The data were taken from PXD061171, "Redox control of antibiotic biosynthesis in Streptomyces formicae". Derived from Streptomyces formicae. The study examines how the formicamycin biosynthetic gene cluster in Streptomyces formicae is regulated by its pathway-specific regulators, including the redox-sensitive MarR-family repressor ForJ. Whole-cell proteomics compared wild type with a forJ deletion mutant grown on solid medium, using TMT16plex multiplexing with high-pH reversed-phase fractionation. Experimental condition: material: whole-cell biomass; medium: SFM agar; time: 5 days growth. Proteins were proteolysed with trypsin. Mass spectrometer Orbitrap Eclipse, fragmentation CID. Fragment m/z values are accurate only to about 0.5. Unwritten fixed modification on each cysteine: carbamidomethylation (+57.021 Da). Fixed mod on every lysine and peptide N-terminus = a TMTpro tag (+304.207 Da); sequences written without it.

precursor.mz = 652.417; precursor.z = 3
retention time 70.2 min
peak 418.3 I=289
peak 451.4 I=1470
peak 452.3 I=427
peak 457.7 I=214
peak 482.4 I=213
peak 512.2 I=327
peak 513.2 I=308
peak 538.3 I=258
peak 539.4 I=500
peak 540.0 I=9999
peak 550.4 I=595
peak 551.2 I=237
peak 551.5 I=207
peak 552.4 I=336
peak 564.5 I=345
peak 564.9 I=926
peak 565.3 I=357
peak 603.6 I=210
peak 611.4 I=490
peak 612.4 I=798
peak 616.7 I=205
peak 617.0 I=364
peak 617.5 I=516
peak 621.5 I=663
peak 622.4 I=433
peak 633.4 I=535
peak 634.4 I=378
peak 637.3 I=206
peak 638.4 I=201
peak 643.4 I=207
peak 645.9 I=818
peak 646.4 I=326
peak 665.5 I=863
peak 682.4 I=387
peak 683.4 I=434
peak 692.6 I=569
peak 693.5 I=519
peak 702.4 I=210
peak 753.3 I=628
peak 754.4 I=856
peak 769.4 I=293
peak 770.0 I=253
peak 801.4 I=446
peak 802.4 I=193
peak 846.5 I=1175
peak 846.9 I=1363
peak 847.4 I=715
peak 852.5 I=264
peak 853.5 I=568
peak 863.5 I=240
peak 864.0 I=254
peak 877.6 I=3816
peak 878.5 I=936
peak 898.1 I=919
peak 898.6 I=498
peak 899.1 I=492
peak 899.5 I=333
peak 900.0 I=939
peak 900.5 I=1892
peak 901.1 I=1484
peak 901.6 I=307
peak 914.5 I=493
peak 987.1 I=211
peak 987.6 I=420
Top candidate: ILKDPDITK
Posterior probability: 0.99
Competing matches: none
Elemental formula: C71[13C]21H158N14[15N]6O24
Calculated mass: 1954.2284 Da
Matched intensity: 41%
Bond coverage: 5 of 8
Organism: Streptomyces formicae
Measured neutral mass: 1954.229 Da
Order taken from the database: L2-D4, P5-D6
Peaks accounted for: 540.0 = b4++, 877.6 = y5+, 451.4 = y1+, 878.5 = y5+ M+1, 665.5 = y3+, 645.9 = b6++, 452.3 = y1+ M+1, 552.4 = y2+, 418.3 = b1+